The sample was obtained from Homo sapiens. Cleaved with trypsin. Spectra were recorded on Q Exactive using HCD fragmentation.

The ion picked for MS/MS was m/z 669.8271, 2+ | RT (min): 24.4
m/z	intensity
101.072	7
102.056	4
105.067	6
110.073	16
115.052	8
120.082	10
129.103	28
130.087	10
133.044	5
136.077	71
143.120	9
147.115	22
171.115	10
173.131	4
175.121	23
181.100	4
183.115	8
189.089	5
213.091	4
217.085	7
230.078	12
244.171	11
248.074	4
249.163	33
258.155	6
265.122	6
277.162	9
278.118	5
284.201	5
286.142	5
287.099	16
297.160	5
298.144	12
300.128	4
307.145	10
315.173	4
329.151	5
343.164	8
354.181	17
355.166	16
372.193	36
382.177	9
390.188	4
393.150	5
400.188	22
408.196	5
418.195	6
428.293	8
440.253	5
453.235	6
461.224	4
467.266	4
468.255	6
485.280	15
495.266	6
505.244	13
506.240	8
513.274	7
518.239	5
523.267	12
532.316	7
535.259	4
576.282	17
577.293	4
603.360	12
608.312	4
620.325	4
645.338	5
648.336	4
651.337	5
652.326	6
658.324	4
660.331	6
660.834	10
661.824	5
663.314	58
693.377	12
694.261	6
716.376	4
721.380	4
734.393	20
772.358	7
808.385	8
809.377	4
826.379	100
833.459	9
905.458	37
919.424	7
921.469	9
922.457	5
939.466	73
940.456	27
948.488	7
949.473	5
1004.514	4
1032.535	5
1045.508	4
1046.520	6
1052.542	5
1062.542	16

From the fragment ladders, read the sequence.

The precursor appears at m/z 669.8271 with charge 2+; its neutral mass is 1337.640 Da.

From the C-terminus, the y series, with water plus one proton (19.018) as its origin:
y1 175.121: +156.103 = R
y(n) 505.244: +330.123 = a gap of unknown composition
y(n) 576.282: +71.038 = A
y(n) 663.314: +87.032 = S
y(n) 826.379: +163.065 = Y
y(n) 939.466: +113.087 = L/I
y(n) 1052.542: +113.076 = L/I
From the final y ion to the whole peptide (MH+): 286.10 = a gap of unknown composition

b series read N-terminus first; origin at a proton (1.007):
b(n) 115.052: +114.045 = a gap consistent with N, or G + G
b(n) 230.078: +115.026 = D
b(n) 287.099: +57.021 = G
b(n) 400.188: +113.089 = L/I
b(n) 513.274: +113.086 = L/I

Together the steps give {114.045}DGLLYSA{330.123}R, with each open stretch written as its mass. Any L could be I.

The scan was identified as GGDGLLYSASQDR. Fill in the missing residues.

GG accounts for the 114.045 gap (calc. 114.043).
SQD accounts for the 330.123 gap (calc. 330.118).
Total: 1337.621 Da calculated, 1337.640 Da from the precursor.

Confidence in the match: very strong, 99%
Matched peaks: immonium Q (101.07) | b(2) (115.05) | immonium Y (136.08) | y(1) (175.12) | b(3) (230.08) | internal GLL (284.20) | internal DGL (286.14) | b(4) (287.10) | internal GDGL (343.16) | a(5) (372.19) | b(5)-18 (382.18) | b(5) (400.19) | a(6) (485.28) | b(6)-18 (495.27) | y(4) (505.24) | b(6) (513.27) | y(5) (576.28) | b(7)-18 (658.32) | y(6) (663.31) | y(7) (826.38) | y(8) (939.47) | y(9) (1052.54)